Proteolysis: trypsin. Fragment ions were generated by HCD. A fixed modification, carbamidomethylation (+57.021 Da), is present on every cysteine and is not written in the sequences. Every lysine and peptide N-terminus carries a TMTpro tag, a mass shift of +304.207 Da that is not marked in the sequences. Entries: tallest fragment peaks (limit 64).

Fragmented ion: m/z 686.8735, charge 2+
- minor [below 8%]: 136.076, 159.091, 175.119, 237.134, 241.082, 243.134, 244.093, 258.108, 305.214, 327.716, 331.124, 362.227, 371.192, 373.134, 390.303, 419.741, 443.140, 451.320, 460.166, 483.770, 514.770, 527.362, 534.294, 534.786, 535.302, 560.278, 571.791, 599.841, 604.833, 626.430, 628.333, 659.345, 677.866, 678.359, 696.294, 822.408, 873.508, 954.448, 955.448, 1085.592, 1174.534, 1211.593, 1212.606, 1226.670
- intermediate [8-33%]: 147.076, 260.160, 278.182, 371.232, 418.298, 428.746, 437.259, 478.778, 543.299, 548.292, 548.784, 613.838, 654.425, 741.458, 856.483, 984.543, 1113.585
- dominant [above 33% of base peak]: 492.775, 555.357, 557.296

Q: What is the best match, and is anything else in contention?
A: IHVSDQELQ - very high

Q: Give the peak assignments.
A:
y1: 147.076
int. HV: 237.134
y2-NH3: 243.134
int. DQ: 244.093
int. QE: 258.108
y2: 260.160
whole tag: 305.214
int. SDQ: 331.124
b4-H2O^2: 362.227
y3-H2O: 371.192
b4^2: 371.232
int. DQE: 373.134
a1: 390.303
b1: 418.298
b5-H2O^2: 419.741
b5^2: 428.746
int. SDQE: 460.166
b6-H2O^2: 483.770
b6^2: 492.775
a2: 527.362
b7-H2O^2: 548.292
b7-NH3^2: 548.784
b2: 555.357
b7^2: 557.296
b8-H2O^2: 604.833
b8^2: 613.838
a3: 626.430
b3: 654.425
p-H2O^2: 677.866
p-NH3^2: 678.359
b4: 741.458
b5: 856.483
y8: 955.448
b6: 984.543
a7: 1085.592
b7: 1113.585
b8: 1226.670

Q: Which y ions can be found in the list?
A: y1, y2 and y8.

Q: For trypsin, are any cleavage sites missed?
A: No missed sites.

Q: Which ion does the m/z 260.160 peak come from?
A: Ion y2 is the peak at m/z 260.160: the last 2 residues (LQ), charge 1+.

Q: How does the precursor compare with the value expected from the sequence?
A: Compared with the calculated m/z (686.8732), the error amounts to +0.4 ppm.